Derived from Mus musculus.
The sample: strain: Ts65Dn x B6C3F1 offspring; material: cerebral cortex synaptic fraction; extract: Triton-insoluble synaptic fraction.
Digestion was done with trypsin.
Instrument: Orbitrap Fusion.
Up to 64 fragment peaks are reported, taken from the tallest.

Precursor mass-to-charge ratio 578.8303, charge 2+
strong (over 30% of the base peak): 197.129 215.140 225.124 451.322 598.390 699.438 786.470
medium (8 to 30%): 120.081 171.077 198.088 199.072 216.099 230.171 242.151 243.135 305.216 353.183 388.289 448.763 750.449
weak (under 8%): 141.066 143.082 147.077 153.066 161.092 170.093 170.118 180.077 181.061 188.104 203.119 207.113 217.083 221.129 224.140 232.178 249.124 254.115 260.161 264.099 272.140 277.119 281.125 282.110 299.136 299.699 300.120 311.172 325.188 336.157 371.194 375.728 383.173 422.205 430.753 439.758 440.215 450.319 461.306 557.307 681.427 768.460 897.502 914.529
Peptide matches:
#1 ELQSTFK[TMTpro] | very strong, 99%
PTMs: a TMTpro tag on K7
Formula: C46[13C]7H86N10[15N]2O16
Bonds covered: 5 of 6
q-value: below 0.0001
From protein: EF-hand domain-containing protein D2 (Efhd2, Q9D8Y0)
Location: 234-240
Taxon: Mus musculus
Fragment ions: 120.08 -> imm(F), 188.10 -> int(QS-CO), 198.09 -> int(QS-H2O), 215.14 -> a2, 216.10 -> int(QS), 221.13 -> int(TF-CO), 225.12 -> b2-H2O, 242.15 -> int(LQ), 243.14 -> b2, 249.12 -> int(TF), 305.22 -> intact tag, 336.16 -> int(STF), 353.18 -> b3-H2O, 371.19 -> b3, 440.22 -> b4-H2O, 448.76 -> y5-H2O 2+, 451.32 -> y1, 598.39 -> y2, 681.43 -> y3-H2O, 699.44 -> y3, 768.46 -> y4-H2O, 786.47 -> y4, 897.50 -> y5-NH3, 914.53 -> y5